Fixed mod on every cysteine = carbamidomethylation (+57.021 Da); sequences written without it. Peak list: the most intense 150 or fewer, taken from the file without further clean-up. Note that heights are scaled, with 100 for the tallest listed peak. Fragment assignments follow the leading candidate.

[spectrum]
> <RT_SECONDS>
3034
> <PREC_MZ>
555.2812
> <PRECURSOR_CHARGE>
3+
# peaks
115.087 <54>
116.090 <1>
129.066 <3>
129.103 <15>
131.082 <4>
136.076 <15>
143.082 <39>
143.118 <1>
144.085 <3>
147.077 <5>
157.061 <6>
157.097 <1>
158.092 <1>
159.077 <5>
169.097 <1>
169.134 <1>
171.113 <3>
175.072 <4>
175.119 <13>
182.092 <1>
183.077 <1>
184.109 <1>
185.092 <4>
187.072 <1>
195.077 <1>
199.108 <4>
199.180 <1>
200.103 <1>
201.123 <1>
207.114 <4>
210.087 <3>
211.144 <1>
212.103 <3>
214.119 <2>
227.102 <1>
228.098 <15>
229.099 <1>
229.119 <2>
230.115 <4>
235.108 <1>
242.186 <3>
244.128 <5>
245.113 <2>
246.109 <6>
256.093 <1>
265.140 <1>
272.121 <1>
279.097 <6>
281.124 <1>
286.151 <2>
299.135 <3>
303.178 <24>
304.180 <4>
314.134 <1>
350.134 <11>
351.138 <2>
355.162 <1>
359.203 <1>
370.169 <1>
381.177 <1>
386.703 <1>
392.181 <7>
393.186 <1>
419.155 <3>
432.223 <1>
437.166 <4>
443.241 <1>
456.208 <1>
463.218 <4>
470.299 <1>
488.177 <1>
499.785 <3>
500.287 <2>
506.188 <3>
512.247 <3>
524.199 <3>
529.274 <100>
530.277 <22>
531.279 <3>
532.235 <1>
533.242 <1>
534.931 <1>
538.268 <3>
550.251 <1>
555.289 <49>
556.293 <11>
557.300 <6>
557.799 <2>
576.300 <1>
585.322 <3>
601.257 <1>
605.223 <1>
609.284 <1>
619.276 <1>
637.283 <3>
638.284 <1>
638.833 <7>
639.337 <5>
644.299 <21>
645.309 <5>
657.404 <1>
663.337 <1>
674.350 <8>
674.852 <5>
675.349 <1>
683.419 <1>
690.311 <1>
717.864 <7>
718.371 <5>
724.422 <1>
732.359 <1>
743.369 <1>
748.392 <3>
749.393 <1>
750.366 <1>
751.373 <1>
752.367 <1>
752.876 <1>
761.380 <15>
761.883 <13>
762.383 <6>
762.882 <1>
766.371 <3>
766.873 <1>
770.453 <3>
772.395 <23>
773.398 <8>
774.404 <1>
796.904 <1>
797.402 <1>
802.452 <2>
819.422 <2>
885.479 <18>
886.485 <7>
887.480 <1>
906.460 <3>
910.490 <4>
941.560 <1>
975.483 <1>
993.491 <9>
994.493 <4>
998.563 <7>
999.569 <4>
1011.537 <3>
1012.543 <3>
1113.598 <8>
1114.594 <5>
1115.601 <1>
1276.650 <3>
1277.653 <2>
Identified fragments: {"175.119": "y1", "303.178": "y2", "432.223": "y3", "529.274": "y4", "265.140": "y4++", "644.299": "y5", "772.395": "y6", "386.703": "y6++", "885.479": "y7", "443.241": "y7++", "998.563": "y8", "499.785": "y8++", "1113.598": "y9", "1276.650": "y10", "638.833": "y10++", "674.350": "y11++", "717.864": "y12++", "761.380": "y13++", "796.904": "y14++", "143.082": "b2", "230.115": "b3", "158.092": "y1-NH3", "286.151": "y2-NH3", "512.247": "y4-NH3", "212.103": "b3-H2O", "299.135": "b4-H2O", "370.169": "b5-H2O", "115.087": "a2", "131.082": "int(AS-CO)", "147.077": "int(SS-CO)", "157.061": "int(SS-H2O)", "159.077": "int(AS)", "175.072": "int(SS)", "199.108": "int(PE-CO)", "201.123": "int(DL-CO)", "207.114": "int(AY-CO)", "227.102": "int(PE)", "228.098": "int(ASS-H2O)", "229.119": "int(DL)", "235.108": "int(AY)", "242.186": "int(LK)", "244.128": "int(KD)", "246.109": "int(ASS)", "279.097": "int(YD)", "350.134": "int(AYD)", "355.162": "int(PEQ)", "392.181": "int(YDL)", "437.166": "int(SAYD)", "463.218": "int(AYDL)", "470.299": "int(DLLK)", "136.076": "imm(Y)", "116.090": "a2 isotope", "144.085": "b2 isotope", "229.099": "int(ASS-H2O) isotope", "304.180": "y2 isotope", "351.138": "int(AYD) isotope", "393.186": "int(YDL) isotope", "500.287": "y8++ isotope", "530.277": "y4 isotope", "531.279": "y4 2nd isotope", "639.337": "y10++ isotope", "674.852": "y11++ isotope", "675.349": "y11++ 2nd isotope", "718.371": "y12++ isotope", "761.883": "y13++ isotope", "762.383": "y13++ 2nd isotope", "762.882": "y13++ 3rd isotope", "773.398": "y6 isotope", "774.404": "y6 2nd isotope", "797.402": "y14++ isotope", "886.485": "y7 isotope", "887.480": "y7 2nd isotope", "999.569": "y8 isotope", "1114.594": "y9 isotope", "1115.601": "y9 2nd isotope", "1277.653": "y10 isotope"}
Putative peptide: AASSAYDLLKDPEQR
Estimated confidence: 99%
Molecular formula: C71H114N20O26
Precursor mass error: +0.3 ppm
Backbone bonds with an ion: 14 of 14
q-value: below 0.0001
Protein match: Chaperone DnaJ domain protein (Pden_0507, A1AZC5)
Residues: 47-61
Precursor neutral mass: 1662.822 Da

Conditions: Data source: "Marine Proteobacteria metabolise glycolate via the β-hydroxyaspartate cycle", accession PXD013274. Species sampled: Paracoccus denitrificans PD1222. Conditions of this sample: strain: PD1222; material: cells; time: mid-exponential phase; extract: SDS lysate, tryptic peptides (SP3). Enzyme: trypsin. The experiment used Q Exactive as its mass spectrometer.